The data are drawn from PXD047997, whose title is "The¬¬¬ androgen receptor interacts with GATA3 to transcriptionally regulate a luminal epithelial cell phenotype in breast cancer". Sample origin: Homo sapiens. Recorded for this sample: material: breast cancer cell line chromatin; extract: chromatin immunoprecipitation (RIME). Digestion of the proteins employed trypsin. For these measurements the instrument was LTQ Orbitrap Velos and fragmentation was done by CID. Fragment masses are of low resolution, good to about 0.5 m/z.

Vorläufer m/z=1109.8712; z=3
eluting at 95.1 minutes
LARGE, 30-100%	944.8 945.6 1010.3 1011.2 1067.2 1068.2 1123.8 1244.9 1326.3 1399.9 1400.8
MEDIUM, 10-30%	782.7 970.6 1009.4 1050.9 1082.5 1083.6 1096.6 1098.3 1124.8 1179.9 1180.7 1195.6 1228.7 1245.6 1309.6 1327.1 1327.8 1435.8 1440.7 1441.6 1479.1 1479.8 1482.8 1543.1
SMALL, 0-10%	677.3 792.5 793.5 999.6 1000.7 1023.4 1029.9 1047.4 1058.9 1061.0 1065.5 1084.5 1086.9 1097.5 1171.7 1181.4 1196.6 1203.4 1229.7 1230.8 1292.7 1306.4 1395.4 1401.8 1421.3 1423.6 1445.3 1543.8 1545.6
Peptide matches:
1. DQQSAFYEILNMPNLNEEQRN(deam)GFIQSLK, 65%
2. DQQSAFYEILNMPNLN(deam)EEQRNGFIQSLK, 10%
3. DQQSAFYEILNMPNLNEEQRNGFIQ(deam)SLK, 5%
4. DQQSAFYEILNMPNLNEEQ(deam)RNGFIQSLK, 5%
5. other, 15%
Interpreted peaks, assuming the first:
| m/z | ion |
|---|---|
| 677.3 | b6 |
| 782.7 | y13^2 |
| 792.5 | y7 |
| 944.8 | y16^2 |
| 1010.3 | y17^2 |
| 1065.5 | b9-17 |
| 1067.2 | y18^2 |
| 1082.5 | b9 |
| 1083.6 | b9 isotope |
| 1123.8 | y19^2 |
| 1179.9 | y20^2 |
| 1195.6 | b10 |
| 1196.6 | b10 isotope |
| 1244.9 | y21^2 |
| 1309.6 | b11 |
| 1326.3 | y22^2 |
| 1399.9 | y23^2 |
| 1423.6 | b12-17 |
| 1440.7 | b12 |
| 1441.6 | b12 isotope |
| 1479.1 | y25^2 |
| 1543.1 | y26^2 |